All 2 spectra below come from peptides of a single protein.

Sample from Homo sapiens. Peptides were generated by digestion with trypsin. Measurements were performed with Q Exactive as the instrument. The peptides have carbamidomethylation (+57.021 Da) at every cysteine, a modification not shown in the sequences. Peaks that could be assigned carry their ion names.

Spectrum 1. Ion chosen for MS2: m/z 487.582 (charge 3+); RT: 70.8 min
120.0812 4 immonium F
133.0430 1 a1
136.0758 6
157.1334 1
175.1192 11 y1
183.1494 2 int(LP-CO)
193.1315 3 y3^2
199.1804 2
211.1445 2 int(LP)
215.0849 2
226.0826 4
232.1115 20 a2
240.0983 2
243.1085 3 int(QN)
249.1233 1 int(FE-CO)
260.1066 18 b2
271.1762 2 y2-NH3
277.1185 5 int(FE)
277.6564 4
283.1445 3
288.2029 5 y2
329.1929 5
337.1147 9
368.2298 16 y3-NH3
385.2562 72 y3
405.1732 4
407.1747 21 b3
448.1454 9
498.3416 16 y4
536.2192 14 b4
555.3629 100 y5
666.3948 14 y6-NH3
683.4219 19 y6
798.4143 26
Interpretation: CVFEQNQGLPLR
ID confidence: 99%

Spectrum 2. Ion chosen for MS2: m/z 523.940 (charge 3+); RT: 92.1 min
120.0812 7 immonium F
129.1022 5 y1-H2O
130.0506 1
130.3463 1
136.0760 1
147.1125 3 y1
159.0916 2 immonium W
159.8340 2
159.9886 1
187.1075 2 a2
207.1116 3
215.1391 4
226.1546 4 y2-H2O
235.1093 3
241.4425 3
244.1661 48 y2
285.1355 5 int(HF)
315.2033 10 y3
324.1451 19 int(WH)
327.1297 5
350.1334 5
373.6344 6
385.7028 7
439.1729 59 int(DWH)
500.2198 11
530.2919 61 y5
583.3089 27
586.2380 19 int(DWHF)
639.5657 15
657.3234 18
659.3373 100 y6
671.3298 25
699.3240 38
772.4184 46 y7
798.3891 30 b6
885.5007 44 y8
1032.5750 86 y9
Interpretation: VDWHFLLESQAPK
ID confidence: 99%

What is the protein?
Amine oxidase [copper-containing] 3 (AOC3, Q16853).

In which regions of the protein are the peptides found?
VDWHFLLESQAPK (411-423), CVFEQNQGLPLR (430-441).

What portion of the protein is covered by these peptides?
The covered part amounts to 25 of 763 residues (3%).